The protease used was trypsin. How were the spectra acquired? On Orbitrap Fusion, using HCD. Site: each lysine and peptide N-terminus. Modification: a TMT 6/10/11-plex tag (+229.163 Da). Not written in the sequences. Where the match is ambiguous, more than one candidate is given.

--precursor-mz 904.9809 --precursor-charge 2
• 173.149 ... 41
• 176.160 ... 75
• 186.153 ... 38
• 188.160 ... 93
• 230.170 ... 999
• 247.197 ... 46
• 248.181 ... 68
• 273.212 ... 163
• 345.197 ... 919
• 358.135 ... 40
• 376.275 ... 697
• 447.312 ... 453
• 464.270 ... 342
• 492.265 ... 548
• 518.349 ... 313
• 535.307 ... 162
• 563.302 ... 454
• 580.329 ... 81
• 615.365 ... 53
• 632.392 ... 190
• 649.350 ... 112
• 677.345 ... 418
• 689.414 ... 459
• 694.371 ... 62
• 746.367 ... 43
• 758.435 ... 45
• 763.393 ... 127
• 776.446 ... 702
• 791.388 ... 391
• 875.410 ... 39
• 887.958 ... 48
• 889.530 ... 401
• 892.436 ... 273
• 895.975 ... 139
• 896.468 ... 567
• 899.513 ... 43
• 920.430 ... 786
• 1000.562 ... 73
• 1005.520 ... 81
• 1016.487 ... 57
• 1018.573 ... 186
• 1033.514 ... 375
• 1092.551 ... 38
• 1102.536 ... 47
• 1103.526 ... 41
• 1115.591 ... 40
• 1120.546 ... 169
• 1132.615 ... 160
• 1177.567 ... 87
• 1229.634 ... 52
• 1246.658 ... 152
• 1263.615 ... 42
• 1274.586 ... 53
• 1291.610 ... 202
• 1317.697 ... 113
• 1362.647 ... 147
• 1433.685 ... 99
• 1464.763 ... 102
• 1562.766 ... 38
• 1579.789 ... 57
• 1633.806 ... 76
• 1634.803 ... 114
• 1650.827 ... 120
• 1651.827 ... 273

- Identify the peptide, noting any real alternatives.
  DFANNELSGNAAK
Certainty: 0.99

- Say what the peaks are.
  y1 376.275
y2 447.312
y3 518.349
y4 632.392
y5 689.414
y6 776.446
y7 889.530
y8 1018.573
y9 1132.615
y10 1246.658
y11 1317.697
y12 1464.763
b1 345.197
b2 492.265
b3 563.302
b4 677.345
b5 791.388
b6 920.430
b7 1033.514
b8 1120.546
b9 1177.567
b10 1291.610
b11 1362.647
b12 1433.685
y4-NH3 615.365
y6-H2O 758.435
y8-H2O 1000.562
y9-NH3 1115.591
y10-NH3 1229.634
b7-NH3 1016.487
b8-H2O 1102.536
b8-NH3 1103.526
b10-NH3 1274.586
a2 464.270
a3 535.307
a4 649.350
a5 763.393
a6 892.436
a7 1005.520
a8 1092.551
a10 1263.615
precursor-H2O++ 895.975
precursor-NH3++ 896.468
internal-NNE 358.135
tag ion 230.170